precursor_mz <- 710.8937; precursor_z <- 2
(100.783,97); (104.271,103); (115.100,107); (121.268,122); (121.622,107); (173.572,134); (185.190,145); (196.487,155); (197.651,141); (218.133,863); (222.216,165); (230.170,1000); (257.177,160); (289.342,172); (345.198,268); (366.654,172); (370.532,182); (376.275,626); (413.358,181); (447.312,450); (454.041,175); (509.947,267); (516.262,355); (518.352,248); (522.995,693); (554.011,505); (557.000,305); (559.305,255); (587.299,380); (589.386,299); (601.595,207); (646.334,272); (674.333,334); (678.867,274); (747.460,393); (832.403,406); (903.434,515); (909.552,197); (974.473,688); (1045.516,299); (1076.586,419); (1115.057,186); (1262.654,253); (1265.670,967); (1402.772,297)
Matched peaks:
mz,ion
230.170,whole tag
345.198,b1
376.275,y1
447.312,y2
516.262,b3
518.352,y3
559.305,a4
587.299,b4
589.386,y4
646.334,a5
674.333,b5
747.460,y6
832.403,b7
903.434,b8
974.473,b9
1045.516,b10
1076.586,y10
Putative peptide: (tmt)-DGNASASAAAK(tmt) - 0.99
Chemical formula: C53[13C]8H103N15[15N]2O21 | Theoretical neutral mass: 1419.7724 Da | Error: +0.3 ppm | Matched intensity: 50% | Cleavages seen: 8 of 10 | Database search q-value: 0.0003 | Protein: Matrin-3 (MATR3, A0A8C0S315) | Location: 703-713

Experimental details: The sample originates from Canis lupus familiaris. Experimental condition: strain: MDCK-II. The peptides come from proteins digested with trypsin. Measurements were performed with Orbitrap Fusion Lumos as the instrument.